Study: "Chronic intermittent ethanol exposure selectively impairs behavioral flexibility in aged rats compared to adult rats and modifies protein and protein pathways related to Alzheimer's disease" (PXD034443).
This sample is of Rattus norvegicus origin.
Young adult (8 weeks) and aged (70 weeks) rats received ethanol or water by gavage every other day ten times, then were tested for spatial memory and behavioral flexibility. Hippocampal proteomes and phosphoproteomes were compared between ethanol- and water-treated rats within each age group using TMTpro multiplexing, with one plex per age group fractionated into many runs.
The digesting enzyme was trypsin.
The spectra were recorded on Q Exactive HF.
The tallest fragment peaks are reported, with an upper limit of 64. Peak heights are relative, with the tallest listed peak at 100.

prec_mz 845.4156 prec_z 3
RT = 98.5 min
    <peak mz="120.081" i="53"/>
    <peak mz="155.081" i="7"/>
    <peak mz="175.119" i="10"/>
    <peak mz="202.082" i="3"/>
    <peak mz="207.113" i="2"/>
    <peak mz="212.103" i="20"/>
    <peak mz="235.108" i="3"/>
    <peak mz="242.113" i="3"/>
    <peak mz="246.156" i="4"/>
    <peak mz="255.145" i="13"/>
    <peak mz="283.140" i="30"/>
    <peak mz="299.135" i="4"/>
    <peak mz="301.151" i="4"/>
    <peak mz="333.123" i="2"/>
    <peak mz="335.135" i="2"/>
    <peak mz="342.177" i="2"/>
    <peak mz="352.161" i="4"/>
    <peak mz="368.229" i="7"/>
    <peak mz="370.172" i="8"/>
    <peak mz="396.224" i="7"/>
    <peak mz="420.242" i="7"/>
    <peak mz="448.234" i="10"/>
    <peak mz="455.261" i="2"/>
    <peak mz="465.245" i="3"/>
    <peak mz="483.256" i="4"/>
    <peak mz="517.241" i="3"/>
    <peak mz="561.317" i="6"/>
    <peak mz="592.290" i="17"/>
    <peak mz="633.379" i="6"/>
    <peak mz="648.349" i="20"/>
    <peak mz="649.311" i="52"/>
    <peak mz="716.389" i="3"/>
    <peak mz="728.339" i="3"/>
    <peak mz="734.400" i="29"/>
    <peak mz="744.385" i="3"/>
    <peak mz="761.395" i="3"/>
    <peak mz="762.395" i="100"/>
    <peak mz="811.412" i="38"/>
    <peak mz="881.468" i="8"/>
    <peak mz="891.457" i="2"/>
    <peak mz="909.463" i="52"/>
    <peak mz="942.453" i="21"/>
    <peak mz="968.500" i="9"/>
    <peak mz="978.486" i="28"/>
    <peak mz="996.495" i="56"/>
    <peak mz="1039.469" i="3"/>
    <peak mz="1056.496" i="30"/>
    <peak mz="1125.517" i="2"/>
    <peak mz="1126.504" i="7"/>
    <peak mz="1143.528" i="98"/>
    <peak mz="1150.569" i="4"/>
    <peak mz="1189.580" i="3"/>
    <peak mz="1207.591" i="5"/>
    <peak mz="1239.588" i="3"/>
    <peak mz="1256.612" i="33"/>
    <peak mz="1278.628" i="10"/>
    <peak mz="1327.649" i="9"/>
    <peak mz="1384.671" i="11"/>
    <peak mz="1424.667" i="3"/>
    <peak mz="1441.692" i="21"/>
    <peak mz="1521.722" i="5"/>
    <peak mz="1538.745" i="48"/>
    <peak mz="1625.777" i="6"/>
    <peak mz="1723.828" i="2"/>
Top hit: (+304.21)-DGDGIFSPGGAISNMYSIMAAR (0.99)
Mods: a TMTpro tag on the N-terminus
Chemical formula: C103[13C]7H173N27[15N]2O35S2
Backbone bonds with an ion: 19 of 21
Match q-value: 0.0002
Protein match: Glutamate decarboxylase 1 (Gad1, P18088)
Location: 242-263
Matched peaks:
175.12	y1
246.16	y2
448.23	y4
561.32	y5
648.35	y6
811.41	y7
942.45	y8
1056.50	y9
1143.53	y10
1256.61	y11
1327.65	y12
1384.67	y13
1441.69	y14
1538.75	y15
1625.78	y16
420.24	b1
592.29	b3
649.31	b4
762.40	b5
909.46	b6
996.50	b7
1150.57	b9
1207.59	b10
1278.63	b11
1723.83	b15
1039.47	y9-NH3
1125.52	y10-H2O
1126.50	y10-NH3
1239.59	y11-NH3
1424.67	y14-NH3
1521.72	y15-NH3
744.39	b5-H2O
891.46	b6-H2O
978.49	b7-H2O
1189.58	b10-H2O
734.40	a5
881.47	a6
968.50	a7
155.08	internal PG
202.08	internal SN
207.11	internal FS-CO
212.10	internal PGG
235.11	internal FS
242.11	internal SPG
283.14	internal PGGA
299.14	internal SPGG
333.12	internal SNM
396.22	internal PGGAI
483.26	internal PGGAIS
120.08	F immonium